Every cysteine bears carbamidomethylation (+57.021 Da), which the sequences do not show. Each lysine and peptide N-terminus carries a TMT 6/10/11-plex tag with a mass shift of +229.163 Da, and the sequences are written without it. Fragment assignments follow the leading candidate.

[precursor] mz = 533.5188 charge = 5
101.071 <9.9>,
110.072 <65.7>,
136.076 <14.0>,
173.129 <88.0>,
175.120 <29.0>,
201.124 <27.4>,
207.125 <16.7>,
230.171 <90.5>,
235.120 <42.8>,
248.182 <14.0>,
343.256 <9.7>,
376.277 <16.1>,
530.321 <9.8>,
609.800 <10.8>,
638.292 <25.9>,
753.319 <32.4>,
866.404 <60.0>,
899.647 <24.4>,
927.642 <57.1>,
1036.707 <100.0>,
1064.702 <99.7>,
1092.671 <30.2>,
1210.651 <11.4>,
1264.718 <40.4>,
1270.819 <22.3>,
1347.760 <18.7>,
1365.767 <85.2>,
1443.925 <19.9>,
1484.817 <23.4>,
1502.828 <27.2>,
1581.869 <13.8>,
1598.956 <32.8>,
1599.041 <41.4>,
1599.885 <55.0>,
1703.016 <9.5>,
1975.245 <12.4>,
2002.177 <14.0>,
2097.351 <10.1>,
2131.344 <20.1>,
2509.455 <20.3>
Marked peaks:
mz,ion
376.277,y1
1092.671,y5
1264.718,y7
1365.767,y8
1502.828,y9
1599.885,y10
343.256,b1
927.642,b4
1064.702,b5
1347.760,y8-H2O
1484.817,y9-H2O
1581.869,y10-H2O
899.647,a4
1036.707,a5
207.125,internal-HP-CO
235.120,internal-HP
101.071,Q immonium
110.072,H immonium
230.171,intact tag
Peptide: IVQKHPHTGDTKEEK (99%)
Mods: only the fixed ones
Molecular formula: C107[13C]16H203N27[15N]4O33
Explained intensity: 61%
Bonds covered: 8 of 14
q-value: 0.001
From protein: Death-associated protein 1 (DAP, P51397)
Location: 26-40
Precursor neutral mass: 2662.558 Da
Residues the ladder does not order: V2-K4, G9-D10, T11-E14

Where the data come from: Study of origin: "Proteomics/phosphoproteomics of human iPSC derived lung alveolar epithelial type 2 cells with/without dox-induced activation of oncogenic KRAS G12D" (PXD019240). Organism(s): Homo sapiens. Recorded for this sample: strain: iPSC line with NKX2-1 GFP and SFTPC tdTomato reporters; material: iPSC-derived alveolar epithelial type 2 cells; genotype: doxycycline-inducible KRAS G12D in AAVS1; extract: whole proteome; tmt mix: doxycycline vs vehicle. Proteolytic enzyme: trypsin. Recorded on Q Exactive HF-X. Fragment m/z values are singly charged equivalents where a charge could be assigned, and as recorded otherwise.